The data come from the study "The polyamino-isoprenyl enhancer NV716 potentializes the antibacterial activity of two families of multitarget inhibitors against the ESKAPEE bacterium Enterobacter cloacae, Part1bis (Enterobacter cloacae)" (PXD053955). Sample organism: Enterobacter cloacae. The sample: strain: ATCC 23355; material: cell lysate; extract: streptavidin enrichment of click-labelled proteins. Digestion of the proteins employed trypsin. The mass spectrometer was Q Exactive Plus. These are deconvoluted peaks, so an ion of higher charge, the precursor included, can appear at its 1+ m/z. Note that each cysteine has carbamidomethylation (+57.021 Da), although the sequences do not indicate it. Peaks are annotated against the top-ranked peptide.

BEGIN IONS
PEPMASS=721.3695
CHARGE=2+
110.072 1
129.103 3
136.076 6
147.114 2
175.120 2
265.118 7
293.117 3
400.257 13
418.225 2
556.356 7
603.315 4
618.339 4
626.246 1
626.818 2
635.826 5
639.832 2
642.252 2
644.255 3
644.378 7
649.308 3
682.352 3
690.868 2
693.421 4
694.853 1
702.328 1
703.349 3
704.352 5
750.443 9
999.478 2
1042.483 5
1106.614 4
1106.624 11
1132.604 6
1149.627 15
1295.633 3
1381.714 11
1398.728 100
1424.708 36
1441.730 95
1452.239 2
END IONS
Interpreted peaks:
- y1 +K, 147.114
- y4 +PGV, 400.257
- y5 +R, 556.356
- y6 +H, 693.421
- y7 +G, 750.443
- y11, 1149.627
- y12²⁺ +E, 639.832
- b2 +YE, 293.117
- b9, 1042.483
- b12 +PGV, 1295.633
- y1-H2O, 129.103
- y11-NH3, 1132.604
- a2, 265.118
- precursor, 1441.730
- immonium H, 110.072
- immonium Y, 136.076
Candidate: YEGGNK[+43.0058]GHRPGVK (0.85)
Modifications: carbamylation on K6
Molecular formula: C61H96N22O19
Monoisotopic mass: 1440.7222 Da
Mass error: +1.6 ppm
Cleavages seen: 7 of 12